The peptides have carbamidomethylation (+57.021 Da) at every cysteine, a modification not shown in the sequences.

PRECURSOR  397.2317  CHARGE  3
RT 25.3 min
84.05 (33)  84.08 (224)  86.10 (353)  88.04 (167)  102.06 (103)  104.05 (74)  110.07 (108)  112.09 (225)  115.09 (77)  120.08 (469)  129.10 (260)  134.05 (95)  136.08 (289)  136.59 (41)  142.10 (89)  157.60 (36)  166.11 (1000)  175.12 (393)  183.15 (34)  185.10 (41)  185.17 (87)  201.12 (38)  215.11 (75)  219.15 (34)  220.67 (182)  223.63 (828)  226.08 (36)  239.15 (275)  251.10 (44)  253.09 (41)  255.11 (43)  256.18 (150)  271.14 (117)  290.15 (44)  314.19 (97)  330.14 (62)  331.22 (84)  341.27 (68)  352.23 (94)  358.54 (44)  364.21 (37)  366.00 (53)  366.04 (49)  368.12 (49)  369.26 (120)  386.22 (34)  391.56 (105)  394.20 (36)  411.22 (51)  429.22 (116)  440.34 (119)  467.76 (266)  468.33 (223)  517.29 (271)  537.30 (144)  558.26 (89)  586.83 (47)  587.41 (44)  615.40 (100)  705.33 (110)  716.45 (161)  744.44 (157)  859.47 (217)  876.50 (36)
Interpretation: VRLVFEDRR
Match probability: 0.99
Modifications: none
Chemical formula: C52H88N18O14
Mass error: +0.4 ppm
Share of listed intensity explained: 71%
Cleavages seen: 7 of 8
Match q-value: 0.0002
Protein match: Coilin (COIL, Q8RWK8)
Precursor neutral mass: 1188.673 Da
Peaks accounted for:
m/z 166.11: y_2++
m/z 223.63: y_3++
m/z 120.08: b_2-NH3++
m/z 175.12: y_1
m/z 86.10: imm L/I
m/z 239.15: b_2-NH3
m/z 467.76: y_7++
m/z 112.09: imm R-NH3
m/z 468.33: b_4
m/z 859.47: b_7
m/z 88.04: imm D
m/z 716.45: a_6
m/z 744.44: b_6
m/z 256.18: b_2
m/z 537.30: y_8-NH3++
m/z 369.26: b_3
m/z 440.34: a_4
m/z 429.22: y_3-NH3
m/z 705.33: y_5-NH3
m/z 391.56: p-NH3+++
m/z 102.06: imm E
m/z 615.40: b_5
m/z 314.19: y_2-NH3
m/z 352.23: b_3-NH3
m/z 558.26: y_4-NH3
m/z 331.22: y_2
m/z 215.11: y_3-NH3++
m/z 341.27: a_3
m/z 411.22: y_6++
m/z 587.41: a_5
m/z 364.21: b_6-NH3++
m/z 157.60: y_2-NH3++
m/z 84.05: imm E-H2O

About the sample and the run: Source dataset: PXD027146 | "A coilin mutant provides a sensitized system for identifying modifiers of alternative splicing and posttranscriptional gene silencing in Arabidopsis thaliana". Biological source: Arabidopsis thaliana. The sample: strain: Col-0; material: seedlings; time: 2 weeks old. Protease: trypsin. For these measurements the instrument was Q Exactive and fragmentation was done by HCD.